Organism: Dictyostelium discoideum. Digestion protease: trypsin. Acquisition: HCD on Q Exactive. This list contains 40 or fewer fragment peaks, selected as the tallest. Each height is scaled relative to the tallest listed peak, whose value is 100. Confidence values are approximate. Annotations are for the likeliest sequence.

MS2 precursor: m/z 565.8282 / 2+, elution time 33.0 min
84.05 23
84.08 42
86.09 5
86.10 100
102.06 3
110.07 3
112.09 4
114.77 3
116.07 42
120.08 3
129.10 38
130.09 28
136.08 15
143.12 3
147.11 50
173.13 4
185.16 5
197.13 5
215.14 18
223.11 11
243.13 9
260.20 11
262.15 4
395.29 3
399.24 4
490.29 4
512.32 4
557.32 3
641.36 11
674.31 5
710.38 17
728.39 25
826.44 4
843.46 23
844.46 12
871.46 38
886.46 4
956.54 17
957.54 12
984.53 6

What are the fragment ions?
147.11 y1
260.20 y2
490.29 y4
399.24 b3
512.32 b4
641.36 b5
728.39 b6
871.46 b7
984.53 b8
129.10 y1-H2O
130.09 y1-NH3
956.54 y8-H2O
710.38 b6-H2O
843.46 a7
557.32 p-NH3^2+
215.14 int LE-CO
243.13 int LE
84.05 imm. E-H2O
84.08 imm. K-NH3
86.10 imm. L/I
102.06 imm. E
112.09 imm. R-NH3

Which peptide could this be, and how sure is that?
RLEIESE(+14.02)IK - 90%

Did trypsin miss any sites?
Uncut after R1; total 1.

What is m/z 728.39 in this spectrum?
Peak m/z 728.39 -> b6: the first 6 residues (RLEIES), charge 1+.